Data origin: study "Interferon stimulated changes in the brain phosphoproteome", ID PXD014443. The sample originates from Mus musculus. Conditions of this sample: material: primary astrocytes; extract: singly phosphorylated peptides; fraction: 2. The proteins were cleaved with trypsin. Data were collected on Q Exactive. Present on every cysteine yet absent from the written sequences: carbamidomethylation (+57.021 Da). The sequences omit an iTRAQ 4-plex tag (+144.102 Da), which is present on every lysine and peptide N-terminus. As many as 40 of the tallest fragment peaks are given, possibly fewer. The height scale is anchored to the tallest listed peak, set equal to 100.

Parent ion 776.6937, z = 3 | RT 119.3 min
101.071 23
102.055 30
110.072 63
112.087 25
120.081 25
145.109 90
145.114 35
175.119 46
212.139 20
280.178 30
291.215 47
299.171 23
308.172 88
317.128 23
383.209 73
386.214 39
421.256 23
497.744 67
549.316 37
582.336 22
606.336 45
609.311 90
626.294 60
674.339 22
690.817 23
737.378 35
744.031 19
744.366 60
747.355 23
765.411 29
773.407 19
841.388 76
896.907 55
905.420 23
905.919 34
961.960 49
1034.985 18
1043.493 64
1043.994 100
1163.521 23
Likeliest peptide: YLQGMLEAGEGGDRPGS(+79.97)GGPR, 99%
Formula: C91[13C]3H151N29[15N]O35PS | Calculated monoisotopic mass: 2327.0487 Da | Mass error: +4.5 ppm | Explained intensity: 66% | Bond coverage: 7 of 20 | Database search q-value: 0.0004 | Taxon: Mus musculus | Neutral mass: 2327.059 Da
Matched peaks: 101.071 imm Q, 102.055 imm E, 112.087 imm R-NH3, 145.109 tag ion, 175.119 y1, 280.178 a1, 299.171 int LQG, 308.172 b1, 317.128 int QGM, 383.209 y8-H3PO4^2+, 386.214 y4, 421.256 b2, 497.744 y11-H3PO4^2+, 549.316 b3, 606.336 b4, 609.311 y7-H3PO4, 626.294 y14-H3PO4^2+, 690.817 y15-H3PO4^2+, 737.378 b5, 744.031 parent-H3PO4^3+, 747.355 y16-H3PO4^2+, 765.411 y8-H3PO4, 841.388 y18-H3PO4^2+, 905.420 y19-H3PO4^2+, 905.919 y19-H3PO4^2+ 13C, 961.960 y20-H3PO4^2+